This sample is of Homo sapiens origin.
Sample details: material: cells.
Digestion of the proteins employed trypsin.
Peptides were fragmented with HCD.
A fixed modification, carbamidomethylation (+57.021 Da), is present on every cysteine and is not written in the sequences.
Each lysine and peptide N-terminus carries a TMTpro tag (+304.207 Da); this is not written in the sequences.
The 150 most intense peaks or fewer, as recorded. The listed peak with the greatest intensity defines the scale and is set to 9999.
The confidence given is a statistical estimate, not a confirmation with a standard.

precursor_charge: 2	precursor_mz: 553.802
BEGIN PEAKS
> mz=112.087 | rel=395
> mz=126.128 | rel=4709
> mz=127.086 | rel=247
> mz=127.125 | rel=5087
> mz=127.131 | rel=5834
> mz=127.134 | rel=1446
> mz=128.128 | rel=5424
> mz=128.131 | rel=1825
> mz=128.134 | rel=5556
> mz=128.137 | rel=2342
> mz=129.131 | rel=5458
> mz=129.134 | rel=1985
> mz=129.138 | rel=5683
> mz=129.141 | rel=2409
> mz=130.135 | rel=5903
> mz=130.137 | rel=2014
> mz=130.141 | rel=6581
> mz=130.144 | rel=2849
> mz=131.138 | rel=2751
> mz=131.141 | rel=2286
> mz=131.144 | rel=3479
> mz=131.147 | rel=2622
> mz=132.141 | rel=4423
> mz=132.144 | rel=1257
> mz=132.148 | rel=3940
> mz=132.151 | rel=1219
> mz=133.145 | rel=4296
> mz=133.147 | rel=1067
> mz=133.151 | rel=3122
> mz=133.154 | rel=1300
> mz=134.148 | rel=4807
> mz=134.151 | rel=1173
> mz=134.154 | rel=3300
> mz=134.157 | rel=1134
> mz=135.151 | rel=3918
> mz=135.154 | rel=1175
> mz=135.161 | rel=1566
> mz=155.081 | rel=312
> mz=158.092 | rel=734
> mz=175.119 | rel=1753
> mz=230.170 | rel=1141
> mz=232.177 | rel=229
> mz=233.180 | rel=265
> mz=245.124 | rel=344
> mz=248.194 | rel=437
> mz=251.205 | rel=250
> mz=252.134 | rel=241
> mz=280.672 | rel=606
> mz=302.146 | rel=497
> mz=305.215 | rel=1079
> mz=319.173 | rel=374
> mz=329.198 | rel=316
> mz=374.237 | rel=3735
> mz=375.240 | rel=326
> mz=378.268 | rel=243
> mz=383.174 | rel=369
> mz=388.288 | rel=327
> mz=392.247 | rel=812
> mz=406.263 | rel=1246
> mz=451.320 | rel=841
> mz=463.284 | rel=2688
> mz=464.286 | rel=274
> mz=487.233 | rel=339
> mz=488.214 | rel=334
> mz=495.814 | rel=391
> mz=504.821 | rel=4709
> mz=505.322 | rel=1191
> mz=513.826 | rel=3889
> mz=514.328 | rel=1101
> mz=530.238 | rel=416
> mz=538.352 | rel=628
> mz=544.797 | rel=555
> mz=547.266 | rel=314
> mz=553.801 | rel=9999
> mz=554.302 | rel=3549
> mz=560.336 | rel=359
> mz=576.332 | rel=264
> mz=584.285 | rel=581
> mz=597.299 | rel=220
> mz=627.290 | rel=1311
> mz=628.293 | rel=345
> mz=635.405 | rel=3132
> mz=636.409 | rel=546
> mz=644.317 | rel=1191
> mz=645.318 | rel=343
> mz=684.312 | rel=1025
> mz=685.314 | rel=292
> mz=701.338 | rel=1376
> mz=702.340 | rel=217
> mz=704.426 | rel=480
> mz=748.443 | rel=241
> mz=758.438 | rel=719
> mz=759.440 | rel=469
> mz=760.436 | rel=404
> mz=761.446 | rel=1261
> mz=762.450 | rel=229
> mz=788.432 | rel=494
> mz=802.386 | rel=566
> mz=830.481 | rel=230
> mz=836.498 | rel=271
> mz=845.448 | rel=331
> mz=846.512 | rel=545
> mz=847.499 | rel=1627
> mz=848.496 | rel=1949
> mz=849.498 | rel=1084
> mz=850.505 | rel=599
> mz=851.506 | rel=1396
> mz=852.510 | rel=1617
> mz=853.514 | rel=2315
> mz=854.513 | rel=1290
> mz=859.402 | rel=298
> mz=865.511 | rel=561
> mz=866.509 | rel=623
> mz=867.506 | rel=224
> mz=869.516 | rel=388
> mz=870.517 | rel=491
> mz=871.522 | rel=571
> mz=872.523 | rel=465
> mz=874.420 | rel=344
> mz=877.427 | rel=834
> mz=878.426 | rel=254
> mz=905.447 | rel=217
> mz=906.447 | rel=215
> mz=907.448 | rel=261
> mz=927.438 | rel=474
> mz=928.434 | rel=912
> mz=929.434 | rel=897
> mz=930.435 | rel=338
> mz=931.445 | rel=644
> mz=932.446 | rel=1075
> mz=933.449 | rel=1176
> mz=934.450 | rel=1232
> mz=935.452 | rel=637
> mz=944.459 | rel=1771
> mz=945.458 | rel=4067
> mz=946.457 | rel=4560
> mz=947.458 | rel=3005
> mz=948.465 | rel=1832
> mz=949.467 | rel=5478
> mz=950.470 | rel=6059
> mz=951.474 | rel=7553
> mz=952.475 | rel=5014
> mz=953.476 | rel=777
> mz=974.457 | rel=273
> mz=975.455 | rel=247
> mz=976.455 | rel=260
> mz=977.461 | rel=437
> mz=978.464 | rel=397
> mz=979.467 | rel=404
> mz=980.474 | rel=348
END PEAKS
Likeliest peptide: TGPPMGSR - 0.99
PTMs: only the fixed ones
Calculated mass: 1105.5875 Da
Bond coverage: 6 of 7
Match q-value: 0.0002
Species: Homo sapiens
Precursor neutral mass: 1105.589 Da
Residues whose order the peaks leave open: P4-M5
Fragment ions:
112.087	R-NH3 immonium
126.128	tag reporter
127.125	tag reporter
127.131	tag reporter
127.134	tag reporter
128.128	tag reporter
128.131	tag reporter
128.134	tag reporter
128.137	tag reporter
129.131	tag reporter
129.134	tag reporter
129.138	tag reporter
129.141	tag reporter
130.135	tag reporter
130.137	tag reporter
130.141	tag reporter
130.144	tag reporter
131.138	tag reporter
131.141	tag reporter
131.144	tag reporter
131.147	tag reporter
132.141	tag reporter
132.144	tag reporter
132.148	tag reporter
132.151	tag reporter
133.145	tag reporter
133.147	tag reporter
133.151	tag reporter
133.154	tag reporter
134.148	tag reporter
134.151	tag reporter
134.154	tag reporter
134.157	tag reporter
135.151	tag reporter
135.154	tag reporter
135.161	tag reporter
158.092	y1-NH3+
175.119	y1+
245.124	y2-NH3+
302.146	y3-NH3+
305.215	whole tag
319.173	y3+
378.268	a1+
406.263	b1+
463.284	b2+
464.286	b2+ iso1
530.238	y5-NH3+
544.797	precursor-H2O++
547.266	y5+
553.801	precursor++
554.302	precursor++ iso1
560.336	b3+
627.290	y6-NH3+
628.293	y6-NH3+ iso1
644.317	y6+
645.318	y6+ iso1
684.312	y7-NH3+
685.314	y7-NH3+ iso1
701.338	y7+
702.340	y7+ iso1
760.436	a5+
788.432	b5+
845.448	b6+